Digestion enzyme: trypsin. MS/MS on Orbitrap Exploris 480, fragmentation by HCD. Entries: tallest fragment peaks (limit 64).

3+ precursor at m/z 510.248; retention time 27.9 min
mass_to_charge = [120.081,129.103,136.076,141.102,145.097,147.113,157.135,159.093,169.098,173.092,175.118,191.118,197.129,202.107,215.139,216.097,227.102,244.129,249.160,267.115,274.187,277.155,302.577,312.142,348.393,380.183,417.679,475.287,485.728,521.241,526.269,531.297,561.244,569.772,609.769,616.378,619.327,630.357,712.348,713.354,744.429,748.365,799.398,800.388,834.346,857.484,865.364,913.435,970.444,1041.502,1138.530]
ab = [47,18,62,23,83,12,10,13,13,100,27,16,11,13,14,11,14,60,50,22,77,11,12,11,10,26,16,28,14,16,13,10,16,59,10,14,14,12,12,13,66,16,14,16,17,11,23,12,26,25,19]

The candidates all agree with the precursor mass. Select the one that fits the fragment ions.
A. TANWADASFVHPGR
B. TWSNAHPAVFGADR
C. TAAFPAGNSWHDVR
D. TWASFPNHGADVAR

Pick C, TAAFPAGNSWHDVR. In terms of matched b and y ions, the counts are 2 for A, 1 for B, 14 for C and 2 for D.

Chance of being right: 0.99
Fragment matches: 120.081 -> F immonium, 141.102 -> int PA-CO, 145.097 -> a2, 159.093 -> W immonium, 169.098 -> int PA, 173.092 -> b2, 175.118 -> y1, 244.129 -> b3, 274.187 -> y2, 485.728 -> y8++, 521.241 -> y9++, 526.269 -> y4, 569.772 -> y10++, 712.348 -> y5, 799.398 -> y6, 913.435 -> y7, 970.444 -> y8, 1041.502 -> y9, 1138.530 -> y10